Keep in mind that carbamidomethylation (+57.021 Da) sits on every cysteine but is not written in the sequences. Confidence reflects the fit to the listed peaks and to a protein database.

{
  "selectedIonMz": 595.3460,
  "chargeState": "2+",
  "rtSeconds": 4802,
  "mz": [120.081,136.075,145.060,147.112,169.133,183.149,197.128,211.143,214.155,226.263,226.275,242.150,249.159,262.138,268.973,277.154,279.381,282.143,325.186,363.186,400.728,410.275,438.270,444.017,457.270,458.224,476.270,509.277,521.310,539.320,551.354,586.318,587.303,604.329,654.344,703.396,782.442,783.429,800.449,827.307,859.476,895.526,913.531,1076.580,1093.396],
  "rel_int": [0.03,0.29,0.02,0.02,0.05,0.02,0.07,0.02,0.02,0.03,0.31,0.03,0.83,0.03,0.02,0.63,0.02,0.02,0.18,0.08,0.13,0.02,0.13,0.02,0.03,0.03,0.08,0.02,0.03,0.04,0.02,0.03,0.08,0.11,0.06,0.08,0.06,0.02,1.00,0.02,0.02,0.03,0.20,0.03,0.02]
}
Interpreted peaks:
147.112 → y1
262.138 → y2
363.186 → y3
476.270 → y4
604.329 → y5
703.396 → y6
800.449 → y7
400.728 → y7^2
913.531 → y8
457.270 → y8^2
277.154 → b2
586.318 → y5-H2O
587.303 → y5-NH3
782.442 → y7-H2O
783.429 → y7-NH3
895.526 → y8-H2O
249.159 → a2
169.133 → int. PV-CO
183.149 → int. IP-CO
197.128 → int. PV
211.143 → int. IP
214.155 → int. QL-CO
242.150 → int. QL
325.186 → int. PVQ
438.270 → int. IPVQ
458.224 → int. QLTD
539.320 → int. PVQLT
654.344 → int. PVQLTD
136.075 → imm(Y)
Candidate: LYIPVQLTDK
Reliability: secure, 99%
Other candidates: none
Elemental formula: C56H92N12O16; Theoretical neutral mass: 1188.6754 Da; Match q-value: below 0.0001; From protein: DNA-directed RNA polymerase subunit beta N-terminal section (rpoB1, Q8HTL6); Position in protein: 192-201; Measured neutral mass: 1188.677 Da; Residues whose order the peaks leave open: L1-Y2

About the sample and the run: Species listed for the study: Synechocystis sp. PCC 6803 and Chlamydomonas reinhardtii. Sample details: extract: co-immunoprecipitation eluate, in-gel trypsin digest. Proteins were cut into peptides with trypsin. Fragmentation: HCD.